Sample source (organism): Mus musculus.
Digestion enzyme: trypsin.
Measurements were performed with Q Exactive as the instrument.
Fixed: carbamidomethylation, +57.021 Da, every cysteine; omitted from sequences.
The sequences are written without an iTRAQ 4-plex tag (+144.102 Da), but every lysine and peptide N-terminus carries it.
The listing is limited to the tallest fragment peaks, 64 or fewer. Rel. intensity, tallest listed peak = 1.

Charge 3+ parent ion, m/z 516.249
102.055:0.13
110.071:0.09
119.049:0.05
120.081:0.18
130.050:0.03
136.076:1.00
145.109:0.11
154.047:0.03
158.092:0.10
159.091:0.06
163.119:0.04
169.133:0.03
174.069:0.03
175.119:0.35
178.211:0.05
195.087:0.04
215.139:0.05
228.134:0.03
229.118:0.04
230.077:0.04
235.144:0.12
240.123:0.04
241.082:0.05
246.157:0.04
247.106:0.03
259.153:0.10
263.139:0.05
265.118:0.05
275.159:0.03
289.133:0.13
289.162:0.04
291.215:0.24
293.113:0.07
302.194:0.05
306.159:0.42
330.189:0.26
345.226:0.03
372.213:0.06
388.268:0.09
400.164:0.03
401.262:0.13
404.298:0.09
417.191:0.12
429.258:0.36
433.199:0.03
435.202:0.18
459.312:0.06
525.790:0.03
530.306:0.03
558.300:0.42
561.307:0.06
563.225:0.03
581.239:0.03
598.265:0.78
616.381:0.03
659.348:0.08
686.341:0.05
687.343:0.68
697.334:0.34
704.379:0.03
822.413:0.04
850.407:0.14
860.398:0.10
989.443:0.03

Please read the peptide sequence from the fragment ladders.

Precursor m/z = 516.249, charge = 3+, neutral mass = 1545.725 Da.

Start at 19.018 (water plus a proton) and follow the y series from the C-terminus:
y1 175.119: +156.101 = R
y2 306.159: +131.040 = M
y3 435.202: +129.043 = E
y4 598.265: +163.063 = Y
y5 697.334: +99.069 = V
y6 860.398: +163.064 = Y
y7 989.443: +129.045 = E
How far from the last y ion to MH+? 557.29 = residues not identified by this step

b-ion series, N-terminus onward, starting at 1.007 (a proton):
b1 259.153: +258.146 = N with the terminal +144.10
b2 330.189: +71.036 = A
b3 429.258: +99.069 = V
b4 558.300: +129.042 = E
b5 687.343: +129.043 = E
b6 850.407: +163.064 = Y

Match = NAVEEYVYEMR, mass (calc.) = 1545.726 Da.

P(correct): 0.99
Ion assignments: imm(E) = 102.055, imm(Y) = 136.076, tag ion = 145.109, y1-NH3+ = 158.092, y1+ = 175.119, int VE = 229.118, int YV-CO = 235.144, b1+ = 259.153, int YV = 263.139, int EY-CO = 265.118, y2-NH3+ = 289.133, int EY = 293.113, a2+ = 302.194, y2+ = 306.159, b2+ = 330.189, a3+ = 401.262, y3-H2O+ = 417.191, b3+ = 429.258, y3+ = 435.202, a4+ = 530.306, b4+ = 558.300, y4-NH3+ = 581.239, y4+ = 598.265, a5+ = 659.348, b5+ = 687.343, y5+ = 697.334, a6+ = 822.413, b6+ = 850.407, y6+ = 860.398, y7+ = 989.443